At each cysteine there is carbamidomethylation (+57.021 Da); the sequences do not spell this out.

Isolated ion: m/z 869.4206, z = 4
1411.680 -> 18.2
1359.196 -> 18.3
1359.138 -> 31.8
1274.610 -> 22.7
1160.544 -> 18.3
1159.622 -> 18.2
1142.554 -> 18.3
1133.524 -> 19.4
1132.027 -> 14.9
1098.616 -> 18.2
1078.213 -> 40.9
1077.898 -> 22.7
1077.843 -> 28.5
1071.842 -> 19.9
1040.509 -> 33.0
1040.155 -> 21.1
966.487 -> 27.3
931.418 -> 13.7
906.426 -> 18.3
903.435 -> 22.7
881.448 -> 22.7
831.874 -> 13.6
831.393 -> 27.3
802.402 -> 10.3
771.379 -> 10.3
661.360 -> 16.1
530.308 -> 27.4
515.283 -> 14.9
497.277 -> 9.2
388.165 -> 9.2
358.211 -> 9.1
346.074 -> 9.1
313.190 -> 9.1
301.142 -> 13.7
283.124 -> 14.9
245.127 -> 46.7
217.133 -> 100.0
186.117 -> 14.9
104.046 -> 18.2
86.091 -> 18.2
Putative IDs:
1. MILTDGKPEIDDDTGLVSYHDQQGNAMQINR (60%)
Neutral mass: 3473.653 Da
Explained peaks: a2 at 217.133, b2 at 245.127, y4 at 530.308, y8 at 903.435, y11 at 1274.610, y10-17 at 1142.554, b3 at 358.211

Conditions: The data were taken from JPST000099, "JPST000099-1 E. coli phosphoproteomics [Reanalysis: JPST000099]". The sample is from Escherichia coli. Conditions of this sample: extract: phosphopeptide enrichment. Protein digestion was performed with trypsin. Measured on TripleTOF 5600.